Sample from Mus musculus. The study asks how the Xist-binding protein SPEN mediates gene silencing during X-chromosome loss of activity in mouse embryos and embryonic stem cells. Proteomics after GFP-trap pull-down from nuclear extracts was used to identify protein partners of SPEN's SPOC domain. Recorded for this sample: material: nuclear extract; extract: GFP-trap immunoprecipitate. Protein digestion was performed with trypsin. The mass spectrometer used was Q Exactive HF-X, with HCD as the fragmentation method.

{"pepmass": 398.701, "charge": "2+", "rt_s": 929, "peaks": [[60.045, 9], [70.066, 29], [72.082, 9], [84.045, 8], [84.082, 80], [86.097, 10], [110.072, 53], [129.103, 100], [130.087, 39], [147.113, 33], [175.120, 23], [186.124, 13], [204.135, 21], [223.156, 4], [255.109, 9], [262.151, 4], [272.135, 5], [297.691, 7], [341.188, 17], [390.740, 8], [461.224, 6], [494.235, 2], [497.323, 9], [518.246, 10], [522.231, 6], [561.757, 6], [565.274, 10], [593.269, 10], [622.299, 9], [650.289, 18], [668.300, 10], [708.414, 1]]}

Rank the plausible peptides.
DRYSAGK [99%]

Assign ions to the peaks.
imm. S 60.045
imm. K-NH3 84.082
y1-H2O 129.103
y1-NH3 130.087
y1 147.113
y2-H2O 186.124
y2 204.135
b2-NH3 255.109
b2 272.135
y6^2+ 341.188
a4 494.235
b4 522.231
a5 565.274
b5 593.269
a6 622.299
b6 650.289

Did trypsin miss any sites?
Cleavage was missed after R2, for a total of 1.

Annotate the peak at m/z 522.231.
The signal at m/z 522.231 corresponds to b4, namely the first 4 residues (DRYS), charge 1+.

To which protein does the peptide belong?
Probable ATP-dependent RNA helicase DDX5 (Ddx5, Q61656), residues 495 to 501.